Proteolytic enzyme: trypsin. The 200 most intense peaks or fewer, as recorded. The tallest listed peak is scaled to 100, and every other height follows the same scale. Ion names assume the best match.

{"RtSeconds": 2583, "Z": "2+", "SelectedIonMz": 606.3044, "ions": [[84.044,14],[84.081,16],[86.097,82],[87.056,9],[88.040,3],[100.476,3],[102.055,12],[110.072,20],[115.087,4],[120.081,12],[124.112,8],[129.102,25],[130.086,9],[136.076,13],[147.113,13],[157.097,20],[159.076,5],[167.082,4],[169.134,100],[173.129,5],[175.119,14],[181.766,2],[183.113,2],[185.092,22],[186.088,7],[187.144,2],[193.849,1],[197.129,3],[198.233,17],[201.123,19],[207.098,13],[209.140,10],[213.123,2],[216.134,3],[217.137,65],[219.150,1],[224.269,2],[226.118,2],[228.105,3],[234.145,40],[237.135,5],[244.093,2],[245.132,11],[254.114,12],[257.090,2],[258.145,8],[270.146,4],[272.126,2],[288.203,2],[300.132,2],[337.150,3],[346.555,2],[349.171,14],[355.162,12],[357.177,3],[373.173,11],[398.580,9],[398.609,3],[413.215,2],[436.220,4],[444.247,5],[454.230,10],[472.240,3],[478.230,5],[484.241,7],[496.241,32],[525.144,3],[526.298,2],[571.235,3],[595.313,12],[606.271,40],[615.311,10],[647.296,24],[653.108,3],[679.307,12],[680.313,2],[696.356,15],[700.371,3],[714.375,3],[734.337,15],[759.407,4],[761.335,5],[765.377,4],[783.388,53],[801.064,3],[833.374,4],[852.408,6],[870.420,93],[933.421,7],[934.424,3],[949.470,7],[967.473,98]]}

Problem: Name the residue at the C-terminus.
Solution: Lysine (K)

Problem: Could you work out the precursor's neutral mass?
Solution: Computed: 1210.594 Da. Method: (m/z − 1.00728) × 2.

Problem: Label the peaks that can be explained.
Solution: 147.113 = y1 +K | 234.145 = y2 +S | 349.171 = y3 +D | 496.241 = y4 +F | 595.313 = y5 +V | 696.356 = y6 +T | 783.388 = y7 +S | 870.420 = y8 +S | 967.473 = y9 +P | 484.241 = y9++ | 245.132 = b2 +LM | 129.102 = y1-H2O | 130.086 = y1-NH3 | 216.134 = y2-H2O | 478.230 = y4-H2O | 765.377 = y7-H2O | 852.408 = y8-H2O | 949.470 = y9-H2O | 217.137 = a2 | 157.097 = internal PS-CO | 167.082 = internal PS-H2O | 173.129 = internal TV-CO | 183.113 = internal TV-H2O | 185.092 = internal PS | 201.123 = internal TV | 254.114 = internal PSS-H2O | 272.126 = internal PSS | 373.173 = internal PSST | 472.240 = internal PSSTV | 84.081 = K-NH3 immonium | 86.097 = L/I immonium | 88.040 = D immonium | 120.081 = F immonium

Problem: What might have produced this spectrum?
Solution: LMPSSTVFDSK 99%

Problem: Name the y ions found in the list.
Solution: y1, y2, y3, y4, y5, y6, y7, y8 and y9.